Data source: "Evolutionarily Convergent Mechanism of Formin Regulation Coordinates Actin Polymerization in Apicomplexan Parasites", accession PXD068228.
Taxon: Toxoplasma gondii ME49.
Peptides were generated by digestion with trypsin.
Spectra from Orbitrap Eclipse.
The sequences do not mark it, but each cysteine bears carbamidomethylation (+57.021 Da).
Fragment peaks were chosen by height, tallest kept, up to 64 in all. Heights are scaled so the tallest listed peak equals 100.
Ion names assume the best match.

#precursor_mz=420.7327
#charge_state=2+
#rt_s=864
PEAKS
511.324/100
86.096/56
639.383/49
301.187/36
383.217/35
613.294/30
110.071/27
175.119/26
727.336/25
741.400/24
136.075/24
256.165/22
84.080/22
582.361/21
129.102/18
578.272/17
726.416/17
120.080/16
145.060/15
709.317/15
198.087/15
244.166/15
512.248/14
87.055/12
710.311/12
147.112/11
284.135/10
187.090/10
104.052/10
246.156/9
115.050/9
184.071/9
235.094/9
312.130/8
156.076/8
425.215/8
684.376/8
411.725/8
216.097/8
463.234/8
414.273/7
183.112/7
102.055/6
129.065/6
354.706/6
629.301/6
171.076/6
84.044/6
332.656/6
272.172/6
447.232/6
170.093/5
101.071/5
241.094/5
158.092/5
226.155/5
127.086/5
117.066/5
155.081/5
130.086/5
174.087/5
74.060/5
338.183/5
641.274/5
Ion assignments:
- y1, 147.112
- y2, 244.166
- y3, 301.187
- y4, 414.273
- y5, 511.324
- y5²⁺, 256.165
- y6, 582.361
- y7, 639.383
- y8, 726.416
- b2, 115.050
- y1-H2O, 129.102
- y1-NH3, 130.086
- y2-H2O, 226.155
- y8-H2O²⁺, 354.706
- y9-H2O²⁺, 383.217
- b3-H2O, 184.071
- b4-H2O, 241.094
- b5-H2O, 312.130
- a2, 87.055
- a3, 174.087
- prec-H2O²⁺, 411.725
- internal GA-CO, 101.071
- internal GS-CO, 117.066
- internal GP-CO, 127.086
- internal GA, 129.065
- internal GS, 145.060
- internal GP, 155.081
- internal SGA-H2O, 198.087
- internal SGA, 216.097
- imm K-NH3, 84.080
- imm L/I, 86.096
Top hit: GGSGAPLGPK
Match confidence: 99%
PTMs: none; Calculated mass: 839.4501 Da; Intensity explained: 59%; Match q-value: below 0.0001; Protein: Pre-mRNA processing splicing factor PRP8 (PRP8, A0A125YYU2)